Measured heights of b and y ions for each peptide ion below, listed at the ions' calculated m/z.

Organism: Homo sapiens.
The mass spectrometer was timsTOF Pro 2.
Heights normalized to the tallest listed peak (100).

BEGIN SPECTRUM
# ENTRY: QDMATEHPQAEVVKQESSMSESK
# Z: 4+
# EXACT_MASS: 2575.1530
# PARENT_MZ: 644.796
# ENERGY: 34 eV
# Ion m/z	INTENSITY	label
669.832	100	y12^2+
234.145	83	y2
620.298	81	y11^2+
668.292	77	y6
884.367	73	y8
669.293	70	b12^2+
506.716	69	y9^2+
450.219	67	y4
244.093	62	b2
734.353	62	y13^2+
555.238	60	b10^2+
833.901	60	y15^2+
755.324	59	y7
570.764	57	y10^2+
1012.425	56	y9
363.187	55	y3
581.260	55	y5
1140.520	48	y10
882.428	45	y16^2+
998.457	38	b18^2+
END SPECTRUM

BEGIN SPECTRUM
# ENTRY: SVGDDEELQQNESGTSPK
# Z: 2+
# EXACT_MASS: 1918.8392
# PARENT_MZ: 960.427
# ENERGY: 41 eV
# Ion m/z	INTENSITY	label
819.384	100	y8
331.198	92	y3
705.341	61	y7
244.166	61	y2
845.352	56	b8
1317.628	50	y12
576.299	48	y6
603.226	46	b6
474.183	45	b5
1215.512	43	b11
947.443	39	y9
732.268	32	b7
1075.501	29	y10
973.411	20	b9
END SPECTRUM

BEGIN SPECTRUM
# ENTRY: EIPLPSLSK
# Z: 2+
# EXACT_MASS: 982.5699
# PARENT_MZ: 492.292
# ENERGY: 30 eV
# Ion m/z	INTENSITY	label
531.314	100	y5
243.134	71	b2
637.356	70	b6
741.451	62	y7
434.261	56	y4
644.398	48	y6
END SPECTRUM

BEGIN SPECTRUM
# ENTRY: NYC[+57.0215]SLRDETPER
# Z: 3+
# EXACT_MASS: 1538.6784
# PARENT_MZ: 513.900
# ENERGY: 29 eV
# Ion m/z	INTENSITY	label
551.778	100	y9^2+
631.793	71	y10^2+
401.214	53	y3
713.325	36	y11^2+
438.144	31	b3
508.262	30	y8^2+
746.332	30	y6
304.162	29	y2
502.262	24	y4
END SPECTRUM